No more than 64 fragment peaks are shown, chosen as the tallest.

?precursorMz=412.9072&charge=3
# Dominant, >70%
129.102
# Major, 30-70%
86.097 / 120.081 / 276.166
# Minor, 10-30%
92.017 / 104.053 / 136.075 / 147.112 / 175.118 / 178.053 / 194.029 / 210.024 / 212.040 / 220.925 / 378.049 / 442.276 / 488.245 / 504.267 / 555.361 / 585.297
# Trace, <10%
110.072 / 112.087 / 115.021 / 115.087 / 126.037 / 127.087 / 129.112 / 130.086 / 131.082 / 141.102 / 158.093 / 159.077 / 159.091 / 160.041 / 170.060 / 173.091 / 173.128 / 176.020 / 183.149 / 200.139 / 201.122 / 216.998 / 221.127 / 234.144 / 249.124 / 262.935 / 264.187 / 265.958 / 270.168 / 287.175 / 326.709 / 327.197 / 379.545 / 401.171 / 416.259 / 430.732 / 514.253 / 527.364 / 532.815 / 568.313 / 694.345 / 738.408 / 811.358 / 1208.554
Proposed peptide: ATLRLPPPDTR (99%)
Formula: C54H93N17O16
Share of listed intensity explained: 35%
Taxon: Arabidopsis thaliana
Residues the ladder does not order: A1-T2, L3-R4, P8-D9
Peak assignments: 86.097 is immonium L/I | 276.166 is y2+ | 488.245 is y4+ | 555.361 is b5+ | 175.118 is y1+ | 442.276 is b4+ | 585.297 is y5+ | 532.815 is y9++ | 527.364 is a5+ | 129.112 is immonium R | 112.087 is immonium R-NH3 | 173.091 is b2+ | 326.709 is b6++ | 158.093 is y1-NH3+

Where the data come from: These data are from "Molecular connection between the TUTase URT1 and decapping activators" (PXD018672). The sample material stems from Arabidopsis thaliana. Cleaved with trypsin.